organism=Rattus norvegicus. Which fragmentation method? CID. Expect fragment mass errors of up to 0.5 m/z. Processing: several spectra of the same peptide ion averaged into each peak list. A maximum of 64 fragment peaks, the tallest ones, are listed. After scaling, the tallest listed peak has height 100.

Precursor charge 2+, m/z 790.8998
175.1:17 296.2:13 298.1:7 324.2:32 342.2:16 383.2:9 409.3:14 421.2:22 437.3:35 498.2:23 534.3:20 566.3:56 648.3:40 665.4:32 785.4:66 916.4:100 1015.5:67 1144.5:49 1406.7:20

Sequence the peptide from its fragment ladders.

For precursor m/z 790.8998 and charge 2+: neutral mass 1579.785 Da.

The y ladder begins at 19.018 (water plus a proton) and is read from the C-terminus:
y1 175.1: +156.1 = R
y3 421.2: +246.1 = perhaps D + M, or F + V, or M(+15.99) + V (order unknown)
y4 534.3: +113.1 = L/I
y5 648.3: +114.0 = N
y6 785.4: +137.1 = H
y7 916.4: +131.0 = M
y8 1015.5: +99.1 = V
y9 1144.5: +129.0 = E
Difference between MH+ and the last y ion: 436.3 = an unassigned stretch

The b ladder begins at 1.007 (a proton) and is read from the N-terminus:
b(n) 324.2: +323.2 = perhaps H + W (order unknown)
b(n) 437.3: +113.1 = L/I
b(n) 566.3: +129.0 = E
b(n) 665.4: +99.1 = V
b(n) 1406.7: +741.3 = an unassigned stretch
Going from the last b ion to the whole peptide (MH+ minus water): 156.1 = R

Partial sequence: <323.2>LEVMHNL<246.1>R. Read L as L or I.

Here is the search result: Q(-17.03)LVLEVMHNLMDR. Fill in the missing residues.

- Q(-17.03)LV: calculated 323.185, observed 323.2
- MD: calculated 246.067, observed 246.1
Peptide mass: 1579.785 Da (calculated).

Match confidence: 99%
Annotated peaks:
mz,ion
175.1,y1
421.2,y3
534.3,y4
648.3,y5
785.4,y6
916.4,y7
1015.5,y8
1144.5,y9
324.2,b3
437.3,b4
566.3,b5
665.4,b6
1406.7,b12
296.2,a3
409.3,a4